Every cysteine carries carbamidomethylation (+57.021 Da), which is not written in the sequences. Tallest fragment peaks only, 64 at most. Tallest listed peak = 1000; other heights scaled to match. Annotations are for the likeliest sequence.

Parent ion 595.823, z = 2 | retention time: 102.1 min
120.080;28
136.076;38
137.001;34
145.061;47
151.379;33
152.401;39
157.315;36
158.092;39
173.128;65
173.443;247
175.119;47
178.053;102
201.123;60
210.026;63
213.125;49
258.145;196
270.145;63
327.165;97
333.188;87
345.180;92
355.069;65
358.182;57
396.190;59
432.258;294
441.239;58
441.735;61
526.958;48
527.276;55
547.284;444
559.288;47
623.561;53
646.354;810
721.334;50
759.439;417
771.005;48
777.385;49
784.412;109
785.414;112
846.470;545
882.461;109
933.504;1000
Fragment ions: 175.119 (y1), 333.188 (y3), 432.258 (y4), 547.284 (y5), 646.354 (y6), 759.439 (y7), 846.470 (y8), 933.504 (y9), 145.061 (b2), 258.145 (b3), 345.180 (b4), 158.092 (y1-17), 327.165 (b4-18), 173.128 (internal-LS-28), 201.123 (internal-LS)
Peptide candidates:
1) SGLSSLVDVTGR | confident
Mods: none
Bond coverage: 9 of 11
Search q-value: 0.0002
From protein: Coiled-coil domain-containing protein 73 (Ccdc73, Q8CDM4)
Location: 810-821
Protein's organism: Mus musculus
Measured neutral mass: 1189.631 Da
Order taken from the database: S1-G2, T10-G11

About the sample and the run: The sample derives from Mus musculus. Peptides were produced with trypsin as the protease. Precursors were fragmented using HCD.